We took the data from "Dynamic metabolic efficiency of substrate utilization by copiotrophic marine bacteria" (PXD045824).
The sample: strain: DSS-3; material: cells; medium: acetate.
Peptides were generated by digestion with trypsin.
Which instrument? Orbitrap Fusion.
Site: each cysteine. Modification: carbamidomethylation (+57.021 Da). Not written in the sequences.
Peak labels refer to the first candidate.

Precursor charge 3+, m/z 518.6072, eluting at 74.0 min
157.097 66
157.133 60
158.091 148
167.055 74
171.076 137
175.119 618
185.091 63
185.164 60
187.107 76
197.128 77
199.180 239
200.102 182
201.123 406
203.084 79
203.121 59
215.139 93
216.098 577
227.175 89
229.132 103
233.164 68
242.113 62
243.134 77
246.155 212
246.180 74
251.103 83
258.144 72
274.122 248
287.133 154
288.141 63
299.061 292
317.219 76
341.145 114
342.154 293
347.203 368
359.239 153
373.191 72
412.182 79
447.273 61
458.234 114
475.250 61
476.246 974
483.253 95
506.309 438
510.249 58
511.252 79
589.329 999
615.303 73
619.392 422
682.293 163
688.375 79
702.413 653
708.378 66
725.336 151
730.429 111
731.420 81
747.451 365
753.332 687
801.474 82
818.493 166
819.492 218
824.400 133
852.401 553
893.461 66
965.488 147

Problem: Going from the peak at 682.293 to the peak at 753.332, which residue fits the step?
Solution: They sit 71.039 apart, and that matches alanine (A) (residue mass 71.037).

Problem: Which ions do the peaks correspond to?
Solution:
m/z 158.091: y1-NH3
m/z 175.119: y1
m/z 199.180: int. LI-CO
m/z 215.139: int. IE-CO
m/z 227.175: int. LI
m/z 229.132: y2-NH3
m/z 243.134: int. IE
m/z 246.155: y2
m/z 341.145: int. PAGD
m/z 342.154: b3
m/z 347.203: y3
m/z 412.182: int. PAGDA
m/z 458.234: y4-H2O
m/z 476.246: y4
m/z 510.249: b5
m/z 511.252: int. PAGDAV
m/z 589.329: y5
m/z 682.293: b7
m/z 702.413: y6
m/z 725.336: a8
m/z 753.332: b8
m/z 801.474: y7
m/z 824.400: a9
m/z 852.401: b9
m/z 965.488: b10

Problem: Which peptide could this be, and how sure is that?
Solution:
  FGHPAGDAVLIETAR [99%]
Likely co-fragmented peptide: SGAAQIFIAR (2+, m/z 517.29): b3 216.098, b4 287.133, y3 359.239, y4 506.309, y5 619.392, y6 747.451